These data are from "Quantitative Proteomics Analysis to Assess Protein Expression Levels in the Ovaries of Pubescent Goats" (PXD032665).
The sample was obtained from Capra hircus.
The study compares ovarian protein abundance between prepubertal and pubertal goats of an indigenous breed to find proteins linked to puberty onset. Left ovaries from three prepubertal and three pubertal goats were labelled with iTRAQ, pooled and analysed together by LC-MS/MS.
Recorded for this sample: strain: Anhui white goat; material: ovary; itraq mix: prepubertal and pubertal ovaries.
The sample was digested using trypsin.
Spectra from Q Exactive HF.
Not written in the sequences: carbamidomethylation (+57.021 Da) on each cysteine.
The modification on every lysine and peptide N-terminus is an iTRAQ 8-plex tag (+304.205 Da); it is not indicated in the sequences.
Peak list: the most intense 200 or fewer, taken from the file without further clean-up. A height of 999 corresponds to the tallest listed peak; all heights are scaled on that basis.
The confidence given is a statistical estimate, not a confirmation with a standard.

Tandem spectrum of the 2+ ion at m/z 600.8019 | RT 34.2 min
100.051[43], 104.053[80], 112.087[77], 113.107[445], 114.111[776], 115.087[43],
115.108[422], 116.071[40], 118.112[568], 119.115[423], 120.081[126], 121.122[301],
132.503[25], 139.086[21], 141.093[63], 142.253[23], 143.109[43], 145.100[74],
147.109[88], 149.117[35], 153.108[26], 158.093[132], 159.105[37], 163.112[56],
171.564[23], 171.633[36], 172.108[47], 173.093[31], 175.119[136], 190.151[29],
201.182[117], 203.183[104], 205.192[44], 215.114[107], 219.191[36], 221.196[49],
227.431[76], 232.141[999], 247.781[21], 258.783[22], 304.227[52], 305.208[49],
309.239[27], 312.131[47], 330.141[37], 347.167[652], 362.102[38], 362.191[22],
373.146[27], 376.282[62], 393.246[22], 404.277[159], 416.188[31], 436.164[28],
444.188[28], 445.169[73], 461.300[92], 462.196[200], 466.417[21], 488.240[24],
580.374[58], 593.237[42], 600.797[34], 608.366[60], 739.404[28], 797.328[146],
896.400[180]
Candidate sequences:
1. VGFMN[Deamidated]DGR	0.99
Modifications: deamidation on N5; Formula: C44[13C]7H81N14[15N]O16S; Share of listed intensity explained: 76%; Backbone bonds with an ion: 7 of 7; Neutral mass: 1199.589 Da; Residues the ladder does not order: none
Assignments: 175.12 [y1+]; 232.14 [y2+]; 347.17 [y3+]; 462.20 [y4+]; 593.24 [y5+]; 797.33 [y7+]; 404.28 [b1+]; 461.30 [b2+]; 608.37 [b3+]; 739.40 [b4+]; 158.09 [y1-NH3+]; 215.11 [y2-NH3+]; 330.14 [y3-NH3+]; 444.19 [y4-H2O+]; 445.17 [y4-NH3+]; 376.28 [a1+]; 580.37 [a3+]; 362.10 [internal MN[Deamidated]D]; 104.05 [imm M]; 112.09 [imm R-NH3]; 113.11 [reporter]; 114.11 [reporter]; 115.11 [reporter]; 118.11 [reporter]; 119.12 [reporter]; 121.12 [reporter]